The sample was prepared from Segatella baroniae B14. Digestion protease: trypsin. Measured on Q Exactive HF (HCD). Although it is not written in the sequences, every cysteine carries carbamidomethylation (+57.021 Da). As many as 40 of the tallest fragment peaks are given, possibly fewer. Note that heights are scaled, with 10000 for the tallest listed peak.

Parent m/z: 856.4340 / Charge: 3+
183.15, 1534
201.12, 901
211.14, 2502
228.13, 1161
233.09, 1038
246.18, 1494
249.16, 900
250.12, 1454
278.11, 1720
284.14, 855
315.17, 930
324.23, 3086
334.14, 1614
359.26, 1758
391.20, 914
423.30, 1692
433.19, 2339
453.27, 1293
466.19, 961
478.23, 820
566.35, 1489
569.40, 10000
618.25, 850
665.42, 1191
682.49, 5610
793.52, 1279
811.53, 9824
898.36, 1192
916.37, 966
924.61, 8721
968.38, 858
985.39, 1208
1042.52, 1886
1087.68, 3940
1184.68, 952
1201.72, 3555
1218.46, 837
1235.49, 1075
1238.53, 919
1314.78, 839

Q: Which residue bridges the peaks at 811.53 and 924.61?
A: Between the peaks lies a gap of 113.08, matching leucine or isoleucine (L/I), for which the residue mass is 113.08.

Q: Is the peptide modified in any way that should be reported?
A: No, nothing to report.

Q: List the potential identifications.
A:
1. STYNSTDFSYSLNYLELPLIVK	secure, 99%

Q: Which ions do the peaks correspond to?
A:
internal LP-CO	183.15
internal SL	201.12
internal LP	211.14
internal LN	228.13
y2	246.18
internal YN-CO	250.12
internal YN	278.11
internal SLN	315.17
internal LPL	324.23
b3-H2O	334.14
y3	359.26
internal LNY	391.20
internal PLIV	423.30
internal LELP	453.27
b4	466.19
internal YSLN	478.23
y5	569.40
y6	682.49
y7-H2O	793.52
y7	811.53
b8-H2O	898.36
b8	916.37
y8	924.61
b9-H2O	985.39
y9	1087.68
y10-NH3	1184.68
y10	1201.72
b11-H2O	1235.49

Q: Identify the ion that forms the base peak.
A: The peak at m/z 569.40 is y5: the last 5 residues (PLIVK), charge 1+.

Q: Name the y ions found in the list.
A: y2, y3, y5, y6, y7, y8, y9 and y10.